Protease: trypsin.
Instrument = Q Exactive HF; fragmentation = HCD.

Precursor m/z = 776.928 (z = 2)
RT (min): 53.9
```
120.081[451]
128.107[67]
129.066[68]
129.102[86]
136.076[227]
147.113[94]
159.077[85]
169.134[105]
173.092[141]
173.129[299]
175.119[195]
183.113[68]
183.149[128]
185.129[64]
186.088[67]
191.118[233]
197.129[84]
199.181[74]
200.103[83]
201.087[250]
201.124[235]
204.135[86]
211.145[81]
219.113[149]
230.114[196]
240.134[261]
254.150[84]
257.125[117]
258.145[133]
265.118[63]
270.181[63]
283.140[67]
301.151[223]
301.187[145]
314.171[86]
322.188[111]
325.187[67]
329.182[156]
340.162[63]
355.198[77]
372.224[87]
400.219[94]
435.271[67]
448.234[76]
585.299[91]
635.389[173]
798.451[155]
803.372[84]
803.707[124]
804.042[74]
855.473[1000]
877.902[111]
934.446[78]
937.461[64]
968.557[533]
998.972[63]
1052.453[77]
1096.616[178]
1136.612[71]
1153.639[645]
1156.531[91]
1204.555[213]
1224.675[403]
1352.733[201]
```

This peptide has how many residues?
15 residues in total.

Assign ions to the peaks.
y1 +R 175.12 | y2 +F 322.19 | y3 +L 435.27 | y5 +SL 635.39 | y6 +Y 798.45 | y7 +G 855.47 | y8 +I 968.56 | y9 +Q 1096.62 | y10 +G 1153.64 | y11 +A 1224.68 | y13 +GA 1352.73 | b2 +VT 201.12 | b3 +G 258.15 | b4 +A 329.18 | b5 +A 400.22 | b7 +GQ 585.30 | y10-NH3 1136.61 | b2-H2O 183.11 | b3-H2O 240.13 | a2 173.13 | a4 301.19 | a5 372.22 | internal-GA 129.07 | internal-TG 159.08 | internal-GQ 186.09 | internal-GAA 200.10 | internal-TGA 230.11 | internal-AGQ 257.13 | internal-TGAA 301.15 | F immonium 120.08 | Y immonium 136.08

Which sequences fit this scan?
{"VTGAAGQIGYSLLFR": "almost certain, 99%"}

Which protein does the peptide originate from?
Malate dehydrogenase (mdh, Q0K8F5), residues 10 to 24.